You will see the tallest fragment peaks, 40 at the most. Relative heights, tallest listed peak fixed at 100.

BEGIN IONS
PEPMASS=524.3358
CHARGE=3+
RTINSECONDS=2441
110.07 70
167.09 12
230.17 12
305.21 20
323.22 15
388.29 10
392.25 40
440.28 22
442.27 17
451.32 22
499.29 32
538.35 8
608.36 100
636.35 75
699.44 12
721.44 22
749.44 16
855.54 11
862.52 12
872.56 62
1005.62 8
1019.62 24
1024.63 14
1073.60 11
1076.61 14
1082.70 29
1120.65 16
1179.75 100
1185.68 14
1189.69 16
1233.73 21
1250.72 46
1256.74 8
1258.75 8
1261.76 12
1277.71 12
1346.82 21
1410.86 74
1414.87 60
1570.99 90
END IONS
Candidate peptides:
1. [TMTpro]-SPPIPAK[TMTpro]PR, probability 0.90
Formula: C60[13C]14H125N15[15N]4O17
Mass error: +0.2 ppm
Protein: Myelin-associated oligodendrocyte basic protein (Mobp, Q63327)
Location: 107-115
Order not fixed by the main ion series: P3-I4, P5-R9
Peak identities: 305.21 whole tag, 392.25 b1, 699.44 b4, 855.54 y5-NH3, 872.56 y5, 1082.70 y7, 1179.75 y8, 1570.99 prec

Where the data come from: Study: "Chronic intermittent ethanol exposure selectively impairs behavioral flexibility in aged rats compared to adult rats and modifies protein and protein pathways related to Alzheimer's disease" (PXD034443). The biological source of the sample is Rattus norvegicus. The sample: material: hippocampus; time: young adult (8 weeks old at start); tmt mix: ethanol gavage and water gavage rats; fraction: 19. The protease here was trypsin. Instrument used: Q Exactive HF.